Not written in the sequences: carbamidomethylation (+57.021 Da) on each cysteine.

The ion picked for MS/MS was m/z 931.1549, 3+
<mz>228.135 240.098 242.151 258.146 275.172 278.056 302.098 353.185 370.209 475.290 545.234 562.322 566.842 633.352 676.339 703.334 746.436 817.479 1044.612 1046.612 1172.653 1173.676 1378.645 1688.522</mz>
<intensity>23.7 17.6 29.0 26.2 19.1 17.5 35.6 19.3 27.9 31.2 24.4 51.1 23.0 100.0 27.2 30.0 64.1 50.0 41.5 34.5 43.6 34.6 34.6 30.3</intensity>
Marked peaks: y2 (275.172); y4 (475.290); y5 (562.322); y6 (633.352); y7 (746.436); y8 (817.479); y10 (1044.612); y11 (1172.653); b6 (676.339); b13 (1378.645); y2-NH3 (258.146); b5-H2O (545.234); internal-LN (228.135); internal-LQ (242.151); internal-LQQ (370.209)
Putative peptide: EFNTALKEGSDSVLQQLNALASSLQK
How sure: 90%
Chemical formula: C120H199N33O43 | Calculated monoisotopic mass: 2790.4400 Da | Share of listed intensity explained: 71% | Bond coverage: 10 of 25 | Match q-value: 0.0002 | Precursor neutral mass: 2790.443 Da

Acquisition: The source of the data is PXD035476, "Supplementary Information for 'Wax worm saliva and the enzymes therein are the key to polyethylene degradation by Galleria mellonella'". The sample material stems from Galleria mellonella. Experimental condition: material: saliva; time: larva; medium: beeswax. Enzyme used for proteolysis: trypsin. For these measurements the instrument was Q Exactive HF.